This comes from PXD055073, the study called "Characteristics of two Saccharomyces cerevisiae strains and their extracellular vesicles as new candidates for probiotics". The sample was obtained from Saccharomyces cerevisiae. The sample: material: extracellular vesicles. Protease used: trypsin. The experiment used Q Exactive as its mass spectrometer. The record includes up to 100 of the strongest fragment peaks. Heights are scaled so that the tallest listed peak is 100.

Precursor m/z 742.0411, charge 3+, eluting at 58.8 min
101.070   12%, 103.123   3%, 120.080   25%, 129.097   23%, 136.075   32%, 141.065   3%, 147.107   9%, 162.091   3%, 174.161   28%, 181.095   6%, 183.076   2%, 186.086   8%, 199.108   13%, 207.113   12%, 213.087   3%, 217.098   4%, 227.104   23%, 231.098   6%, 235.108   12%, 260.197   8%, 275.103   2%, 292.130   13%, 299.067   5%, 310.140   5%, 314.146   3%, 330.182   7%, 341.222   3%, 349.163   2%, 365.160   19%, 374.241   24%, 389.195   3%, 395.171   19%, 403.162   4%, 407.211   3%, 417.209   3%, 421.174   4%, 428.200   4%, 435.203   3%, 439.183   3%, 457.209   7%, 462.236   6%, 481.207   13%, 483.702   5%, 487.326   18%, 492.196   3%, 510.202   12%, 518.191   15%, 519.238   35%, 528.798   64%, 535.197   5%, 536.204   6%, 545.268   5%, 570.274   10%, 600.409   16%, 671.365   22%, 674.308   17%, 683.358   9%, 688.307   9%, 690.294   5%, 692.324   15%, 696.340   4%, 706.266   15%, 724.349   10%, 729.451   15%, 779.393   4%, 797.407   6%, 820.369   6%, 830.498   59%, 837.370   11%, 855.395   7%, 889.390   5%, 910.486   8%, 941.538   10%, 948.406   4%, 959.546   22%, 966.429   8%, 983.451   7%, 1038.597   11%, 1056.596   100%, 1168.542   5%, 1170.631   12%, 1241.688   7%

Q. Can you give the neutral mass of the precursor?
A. A neutral mass of 2223.101 Da follows from (m/z − 1.00728) × 3.

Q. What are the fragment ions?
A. {"101.070": "imm. Q", "120.080": "imm. F", "136.075": "imm. Y", "186.086": "internal AN", "199.108": "internal PE-CO", "207.113": "a2", "213.087": "internal TE-H2O", "217.098": "b2-H2O", "227.104": "internal PE", "231.098": "internal TE", "235.108": "b2", "260.197": "y2", "292.130": "internal YQ", "314.146": "internal QAN", "330.182": "b3-H2O", "341.222": "internal LIN", "374.241": "y3", "403.162": "internal EYQ-H2O", "421.174": "internal EYQ", "462.236": "b4", "487.326": "y4", "528.798": "y9 2+", "545.268": "b5-H2O", "570.274": "internal PETEL", "600.409": "y5", "674.308": "b6-H2O", "683.358": "internal PETELI", "692.324": "b6", "729.451": "y6", "830.498": "y7", "837.370": "b7-H2O", "855.395": "b7", "941.538": "y8-H2O", "959.546": "y8", "966.429": "b8-NH3", "983.451": "b8", "1038.597": "y9-H2O", "1056.596": "y9", "1168.542": "b10", "1170.631": "y10", "1241.688": "y11"}

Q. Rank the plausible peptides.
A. FSLNTEYQANPETELINLK
How sure: 0.99
Not ruled out: none found

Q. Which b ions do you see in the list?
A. b2, b4, b6, b7, b8 and b10.

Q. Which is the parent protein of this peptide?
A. Invertase 2 (SUC2, P00724), residues 332 to 350.